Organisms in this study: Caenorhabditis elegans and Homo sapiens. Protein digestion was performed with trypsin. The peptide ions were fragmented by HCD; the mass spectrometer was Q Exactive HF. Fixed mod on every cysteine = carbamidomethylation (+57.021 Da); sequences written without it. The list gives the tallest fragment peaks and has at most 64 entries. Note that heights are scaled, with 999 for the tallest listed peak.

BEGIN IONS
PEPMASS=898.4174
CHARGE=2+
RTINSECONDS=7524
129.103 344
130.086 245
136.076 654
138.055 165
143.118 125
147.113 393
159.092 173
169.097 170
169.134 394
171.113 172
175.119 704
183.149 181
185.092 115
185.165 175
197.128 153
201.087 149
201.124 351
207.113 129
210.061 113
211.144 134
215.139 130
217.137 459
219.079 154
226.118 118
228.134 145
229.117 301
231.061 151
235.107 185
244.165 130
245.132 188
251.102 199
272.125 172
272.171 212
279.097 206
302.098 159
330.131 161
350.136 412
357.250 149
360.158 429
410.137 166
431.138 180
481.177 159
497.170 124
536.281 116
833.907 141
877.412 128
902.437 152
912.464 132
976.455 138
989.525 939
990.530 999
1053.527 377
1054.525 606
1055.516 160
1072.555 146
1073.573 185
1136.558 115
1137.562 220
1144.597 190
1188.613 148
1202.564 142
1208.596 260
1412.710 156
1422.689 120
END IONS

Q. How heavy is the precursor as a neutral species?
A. A neutral mass of 1794.820 Da follows from (m/z − 1.00728) × 2.

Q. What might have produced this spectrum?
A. DDAELYIVEDEM[+15.9949]PIK [very high, 99%]

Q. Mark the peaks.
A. y1-H2O = 129.103; y1-NH3 = 130.086; imm Y = 136.076; y1 = 147.113; b2 = 231.061; b3 = 302.098; y3 = 357.250; b4 = 431.138; y8-CH4SO = 912.464; y10-CH4SO = 1188.613

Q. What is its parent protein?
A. Bifunctional purine biosynthesis protein ATIC (atic-1, Q95QQ4, Caenorhabditis elegans), residues 215 to 229.